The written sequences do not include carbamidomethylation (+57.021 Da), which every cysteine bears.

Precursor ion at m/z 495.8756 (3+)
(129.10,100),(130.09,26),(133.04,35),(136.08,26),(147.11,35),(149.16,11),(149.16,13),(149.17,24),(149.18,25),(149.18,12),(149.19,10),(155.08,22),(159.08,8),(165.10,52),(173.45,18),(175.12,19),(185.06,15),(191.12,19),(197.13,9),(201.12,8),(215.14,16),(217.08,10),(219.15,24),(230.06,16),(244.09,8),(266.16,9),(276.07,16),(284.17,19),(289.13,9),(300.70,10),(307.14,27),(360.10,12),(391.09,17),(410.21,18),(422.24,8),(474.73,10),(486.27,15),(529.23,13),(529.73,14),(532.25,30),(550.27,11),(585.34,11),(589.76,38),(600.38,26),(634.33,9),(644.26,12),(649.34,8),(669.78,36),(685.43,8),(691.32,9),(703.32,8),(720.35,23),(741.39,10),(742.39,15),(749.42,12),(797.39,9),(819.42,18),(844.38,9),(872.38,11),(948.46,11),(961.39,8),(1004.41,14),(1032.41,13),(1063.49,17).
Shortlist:
- FCDN(+0.98)EVREQCK | very high, 99%
Modifications: deamidation on N4; Molecular formula: C59H92N18O23S2; Monoisotopic mass: 1484.6024 Da; Precursor error: +1.7 ppm; Intensity explained: 41%; Bond coverage: 8 of 10; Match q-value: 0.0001; Species: Fusobacterium nucleatum; Residues the ladder does not order: R7-Q9
Explained peaks: y1-18 = 129.10; y1-17 = 130.09; imm C(cam) = 133.04; y1 = 147.11; y2-18 = 289.13; y2 = 307.14; internal DN(+0.98)E = 360.10; internal CDN(+0.98) = 391.09; y6^2 = 410.21; y7^2 = 474.73; y8^2 = 532.25; y9^2 = 589.76; y10^2 = 669.78; y5-17 = 703.32; y5 = 720.35; y6 = 819.42; y7 = 948.46; y8 = 1063.49

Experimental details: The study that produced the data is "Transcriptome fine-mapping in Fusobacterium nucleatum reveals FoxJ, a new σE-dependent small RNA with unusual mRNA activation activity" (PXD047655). The sample is from Fusobacterium nucleatum subsp. nucleatum ATCC 23726. Proteins were subjected to digestion with trypsin. Peptides were fragmented with HCD and the spectra were recorded on Orbitrap Fusion.